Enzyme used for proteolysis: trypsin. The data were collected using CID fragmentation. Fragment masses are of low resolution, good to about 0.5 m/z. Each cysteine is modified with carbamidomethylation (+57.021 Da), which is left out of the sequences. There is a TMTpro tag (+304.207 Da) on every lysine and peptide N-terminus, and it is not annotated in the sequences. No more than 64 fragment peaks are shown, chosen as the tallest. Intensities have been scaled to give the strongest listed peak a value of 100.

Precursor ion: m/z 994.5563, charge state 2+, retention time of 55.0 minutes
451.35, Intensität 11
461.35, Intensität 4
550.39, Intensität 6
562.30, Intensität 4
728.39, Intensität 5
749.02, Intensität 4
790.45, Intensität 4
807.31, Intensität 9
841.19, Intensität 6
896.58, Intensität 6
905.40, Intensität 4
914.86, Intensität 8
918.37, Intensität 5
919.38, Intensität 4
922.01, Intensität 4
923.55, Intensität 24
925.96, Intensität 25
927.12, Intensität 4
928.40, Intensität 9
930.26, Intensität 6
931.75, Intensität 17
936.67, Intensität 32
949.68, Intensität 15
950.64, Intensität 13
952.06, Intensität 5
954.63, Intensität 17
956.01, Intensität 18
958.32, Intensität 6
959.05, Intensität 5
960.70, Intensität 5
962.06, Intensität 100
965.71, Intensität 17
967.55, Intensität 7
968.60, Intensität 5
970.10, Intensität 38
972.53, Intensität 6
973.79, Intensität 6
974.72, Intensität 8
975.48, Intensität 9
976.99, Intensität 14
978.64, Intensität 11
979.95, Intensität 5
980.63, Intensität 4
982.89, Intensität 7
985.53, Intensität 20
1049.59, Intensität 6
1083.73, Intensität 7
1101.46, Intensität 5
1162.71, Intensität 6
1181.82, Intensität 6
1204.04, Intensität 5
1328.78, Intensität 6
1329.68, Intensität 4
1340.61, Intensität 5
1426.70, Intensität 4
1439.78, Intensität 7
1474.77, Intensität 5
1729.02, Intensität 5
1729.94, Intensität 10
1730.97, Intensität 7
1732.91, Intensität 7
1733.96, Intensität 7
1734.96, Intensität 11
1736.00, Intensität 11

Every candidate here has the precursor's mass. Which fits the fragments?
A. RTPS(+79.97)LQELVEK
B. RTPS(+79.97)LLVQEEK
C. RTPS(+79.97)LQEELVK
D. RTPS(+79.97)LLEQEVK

Best fit: D
Counting the matched b and y ions gives 8 for A, 8 for B, 9 for C and 11 for D.

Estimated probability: 0.95
Fragment assignments:
451.35 y1
461.35 b1
550.39 y2
562.30 b2
728.39 b4-H3PO4
790.45 y4-NH3
807.31 y4
936.67 y5
954.63 b6-H3PO4
985.53 prec-H2O++
1049.59 y6
1083.73 b7-H3PO4
1162.71 y7
1181.82 b7
1328.78 y9-H3PO4
1340.61 b9-H3PO4
1426.70 y9
1439.78 b10-H3PO4